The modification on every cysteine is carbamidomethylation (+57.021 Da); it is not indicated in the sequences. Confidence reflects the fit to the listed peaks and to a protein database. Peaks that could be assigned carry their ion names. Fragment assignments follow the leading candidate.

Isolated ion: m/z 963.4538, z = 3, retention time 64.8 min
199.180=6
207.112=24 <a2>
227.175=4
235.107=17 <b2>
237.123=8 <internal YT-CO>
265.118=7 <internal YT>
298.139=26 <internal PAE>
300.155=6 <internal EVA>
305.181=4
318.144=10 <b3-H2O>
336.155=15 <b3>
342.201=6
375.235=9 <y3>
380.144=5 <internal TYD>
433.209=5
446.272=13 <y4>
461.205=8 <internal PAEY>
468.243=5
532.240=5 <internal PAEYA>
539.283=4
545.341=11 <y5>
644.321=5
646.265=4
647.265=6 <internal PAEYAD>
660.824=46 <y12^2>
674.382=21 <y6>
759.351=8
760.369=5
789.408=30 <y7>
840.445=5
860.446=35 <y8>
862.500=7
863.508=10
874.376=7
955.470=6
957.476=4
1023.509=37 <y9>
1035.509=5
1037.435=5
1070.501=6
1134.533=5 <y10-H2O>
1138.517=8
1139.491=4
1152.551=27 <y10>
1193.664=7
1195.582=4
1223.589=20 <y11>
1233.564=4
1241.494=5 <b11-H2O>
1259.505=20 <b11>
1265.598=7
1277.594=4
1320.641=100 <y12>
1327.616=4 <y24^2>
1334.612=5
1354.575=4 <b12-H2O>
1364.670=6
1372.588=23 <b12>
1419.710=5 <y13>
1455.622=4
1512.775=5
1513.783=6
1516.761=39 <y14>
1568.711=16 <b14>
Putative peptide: AYTYDN(deam)GSEKEIPVPAEYADEVASLR
Conf.: very likely, 90%
Alternatives: nothing close
Elemental formula: C127H190N30O47
Monoisotopic mass: 2887.3400 Da
Precursor error: -0.1 ppm

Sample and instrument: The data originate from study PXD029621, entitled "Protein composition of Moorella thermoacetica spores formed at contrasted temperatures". Species sampled: Moorella thermoacetica ATCC 39073. Recorded for this sample: strain: ATCC 39073; material: spores; treatment: sporulation at 55 °C; medium: meat liver agar; extract: total spore protein extract. Enzyme: trypsin. The spectra come from Exactive Plus, and fragmentation was by HCD.